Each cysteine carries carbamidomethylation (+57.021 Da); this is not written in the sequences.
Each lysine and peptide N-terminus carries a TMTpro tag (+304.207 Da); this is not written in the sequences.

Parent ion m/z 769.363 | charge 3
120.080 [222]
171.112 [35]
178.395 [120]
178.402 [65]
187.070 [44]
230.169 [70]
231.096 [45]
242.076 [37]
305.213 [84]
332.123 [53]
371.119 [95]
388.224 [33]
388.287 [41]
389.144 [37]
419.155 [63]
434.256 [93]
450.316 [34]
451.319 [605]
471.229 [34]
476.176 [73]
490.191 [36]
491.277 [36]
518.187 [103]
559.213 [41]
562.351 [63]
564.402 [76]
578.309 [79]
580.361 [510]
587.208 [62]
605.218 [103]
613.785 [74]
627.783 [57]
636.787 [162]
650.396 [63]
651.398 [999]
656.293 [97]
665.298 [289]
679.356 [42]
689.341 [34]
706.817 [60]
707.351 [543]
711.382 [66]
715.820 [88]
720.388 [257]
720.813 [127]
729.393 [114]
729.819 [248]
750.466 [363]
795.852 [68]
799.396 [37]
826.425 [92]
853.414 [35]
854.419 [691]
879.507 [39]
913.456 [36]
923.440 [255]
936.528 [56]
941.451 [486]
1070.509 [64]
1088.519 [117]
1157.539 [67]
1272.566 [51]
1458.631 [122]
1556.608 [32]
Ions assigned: {"451.32": "y1 +K", "580.36": "y2 +E", "651.40": "y3 +A", "750.47": "y4 +V", "879.51": "y5 +E", "936.53": "y6 +G", "434.26": "b1 +E", "491.28": "b2 +G", "578.31": "b3 +S", "707.35": "b4 +E", "854.42": "b5 +F", "941.45": "b6 +S", "1088.52": "b7 +F", "1556.61": "b11", "562.35": "y2-H2O", "689.34": "b4-H2O", "923.44": "b6-H2O", "1070.51": "b7-H2O", "1157.54": "b8-H3PO4", "1272.57": "b9-H3PO4", "1458.63": "b11-H3PO4", "679.36": "a4", "826.43": "a5", "913.46": "a6", "171.11": "int VA", "187.07": "int GE", "120.08": "Imm-F", "305.21": "intact tag"}
Top candidate: EGSEFSFS[+79.9663]DGEVAEK
Chance of being right: 99%
Lower-ranked matches: none
Molecular formula: C85[13C]14H151N18[15N]4O38P
Calculated mass: 2305.0648 Da
Source protein: Serine/threonine-protein kinase RIO2 (RIOK2, Q9BVS4)
Residues: 330-344

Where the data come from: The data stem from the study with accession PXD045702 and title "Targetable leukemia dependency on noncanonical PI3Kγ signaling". Sample: Homo sapiens. Sample conditions: extract: phosphopeptide enrichment (Fe-NTA). Digest: trypsin. Instrument and fragmentation method: Orbitrap Fusion Lumos, HCD.